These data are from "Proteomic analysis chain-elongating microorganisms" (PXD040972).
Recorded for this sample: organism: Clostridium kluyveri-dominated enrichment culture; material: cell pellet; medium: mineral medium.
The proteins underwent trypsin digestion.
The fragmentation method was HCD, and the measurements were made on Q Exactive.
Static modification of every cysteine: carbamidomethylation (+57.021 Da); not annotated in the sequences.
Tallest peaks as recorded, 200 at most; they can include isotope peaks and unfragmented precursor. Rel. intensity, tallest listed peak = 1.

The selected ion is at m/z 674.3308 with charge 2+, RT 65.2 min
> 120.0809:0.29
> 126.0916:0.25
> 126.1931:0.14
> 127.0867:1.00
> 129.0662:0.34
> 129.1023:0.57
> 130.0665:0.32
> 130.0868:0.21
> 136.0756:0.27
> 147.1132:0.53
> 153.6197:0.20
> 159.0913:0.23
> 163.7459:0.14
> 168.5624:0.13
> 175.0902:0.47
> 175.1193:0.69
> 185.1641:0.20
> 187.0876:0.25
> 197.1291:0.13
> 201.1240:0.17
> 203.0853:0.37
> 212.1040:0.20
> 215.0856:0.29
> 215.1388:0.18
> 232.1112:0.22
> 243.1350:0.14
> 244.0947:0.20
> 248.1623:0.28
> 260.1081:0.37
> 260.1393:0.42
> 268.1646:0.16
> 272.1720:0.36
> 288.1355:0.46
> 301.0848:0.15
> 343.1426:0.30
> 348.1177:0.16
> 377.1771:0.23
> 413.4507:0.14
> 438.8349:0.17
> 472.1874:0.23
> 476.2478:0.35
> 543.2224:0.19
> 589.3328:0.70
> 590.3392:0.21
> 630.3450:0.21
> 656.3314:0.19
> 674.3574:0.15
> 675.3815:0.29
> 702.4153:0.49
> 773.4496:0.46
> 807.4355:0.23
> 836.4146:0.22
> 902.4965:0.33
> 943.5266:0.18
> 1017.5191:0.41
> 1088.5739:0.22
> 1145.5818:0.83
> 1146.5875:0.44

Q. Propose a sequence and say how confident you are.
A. AMGADEAILVSDR
Chance of being right: 0.99

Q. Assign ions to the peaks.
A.
| m/z | ion |
|---|---|
| 175.1193 | y1 +R |
| 377.1771 | y3 +SD |
| 476.2478 | y4 +V |
| 589.3328 | y5 +L |
| 702.4153 | y6 +I |
| 773.4496 | y7 +A |
| 902.4965 | y8 +E |
| 1017.5191 | y9 +D |
| 1145.5818 | y11 +GA |
| 203.0853 | b2 +AM |
| 260.1081 | b3 +G |
| 175.0902 | a2 |
| 232.1112 | a3 |
| 244.0947 | internal-GAD |
| 590.3392 | y5+i |
| 1146.5875 | y11+i |

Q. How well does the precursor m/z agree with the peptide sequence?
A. The expected m/z is 674.3323, making the error -2.2 ppm.

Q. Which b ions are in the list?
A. b2 and b3.